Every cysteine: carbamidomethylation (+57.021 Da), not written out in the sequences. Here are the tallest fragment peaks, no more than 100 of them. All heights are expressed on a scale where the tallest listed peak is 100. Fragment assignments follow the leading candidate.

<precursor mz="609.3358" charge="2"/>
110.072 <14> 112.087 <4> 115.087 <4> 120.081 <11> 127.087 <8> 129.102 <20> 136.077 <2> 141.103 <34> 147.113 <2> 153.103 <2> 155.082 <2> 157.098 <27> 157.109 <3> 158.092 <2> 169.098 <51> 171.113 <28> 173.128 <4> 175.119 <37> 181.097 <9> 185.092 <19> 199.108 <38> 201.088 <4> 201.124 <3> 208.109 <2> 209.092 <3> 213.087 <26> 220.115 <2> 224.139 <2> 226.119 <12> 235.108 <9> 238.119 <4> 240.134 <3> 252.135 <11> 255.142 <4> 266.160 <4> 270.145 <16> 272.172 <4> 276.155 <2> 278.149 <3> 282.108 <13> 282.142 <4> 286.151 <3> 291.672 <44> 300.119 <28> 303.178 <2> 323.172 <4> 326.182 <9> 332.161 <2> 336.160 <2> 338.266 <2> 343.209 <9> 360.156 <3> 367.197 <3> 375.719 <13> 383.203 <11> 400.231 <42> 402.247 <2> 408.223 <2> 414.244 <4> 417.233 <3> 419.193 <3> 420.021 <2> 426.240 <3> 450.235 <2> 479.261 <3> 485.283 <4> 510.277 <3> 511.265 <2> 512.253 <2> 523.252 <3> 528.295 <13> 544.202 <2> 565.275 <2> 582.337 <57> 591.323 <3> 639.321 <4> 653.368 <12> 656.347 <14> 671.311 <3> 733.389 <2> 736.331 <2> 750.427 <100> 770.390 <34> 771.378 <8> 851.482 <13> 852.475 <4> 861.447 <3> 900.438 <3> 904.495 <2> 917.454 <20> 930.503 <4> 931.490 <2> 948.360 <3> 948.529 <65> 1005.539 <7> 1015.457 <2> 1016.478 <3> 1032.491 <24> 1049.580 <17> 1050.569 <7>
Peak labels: y1 +R at 175.119 | y2 +P at 272.172 | y3 +A at 343.209 | y4 +A at 414.244 | y5 +A at 485.283 | y6 +P at 582.337 | y6^2 at 291.672 | y7 +A at 653.368 | y8 +P at 750.427 | y8^2 at 375.719 | y9 +T at 851.482 | y9^2 at 426.240 | y10 +P at 948.529 | y11 +T at 1049.580 | b2 +AP at 169.098 | b3 +T at 270.145 | b4 +P at 367.197 | b8 at 733.389 | y1-H2O at 157.109 | y1-NH3 at 158.092 | y2-NH3 at 255.142 | y3-NH3 at 326.182 | y9-H2O^2 at 417.233 | b3-H2O at 252.135 | b5-H2O at 450.235 | a2 at 141.103 | PT-CO internal at 171.113 | PT-H2O internal at 181.097 | PT internal at 199.108 | APA internal at 240.134 | PAPAA internal at 408.223 | PAPAAA internal at 479.261 | immonium R-NH3 at 112.087
Candidate: APTPTPAPAAAPR (confident)
PTMs: none; Precursor error: +0.5 ppm; Share of listed intensity explained: 55%; Backbone bonds with an ion: 11 of 12; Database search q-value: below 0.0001; Source protein: NTF2 and RRM domain-containing protein (NCU07574, Q7S118); Residues: 277-289

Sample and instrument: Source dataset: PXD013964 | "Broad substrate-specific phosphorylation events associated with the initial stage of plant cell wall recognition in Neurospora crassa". The sample was prepared from Neurospora crassa. The sample: strain: FGSC 2489; genotype: wild type; medium: Vogel's salts, pre-grown on 2% sucrose; treatment: cellobiose; dose: 0.5%; time: 2 minute. The protease used was trypsin. Which instrument? Q Exactive.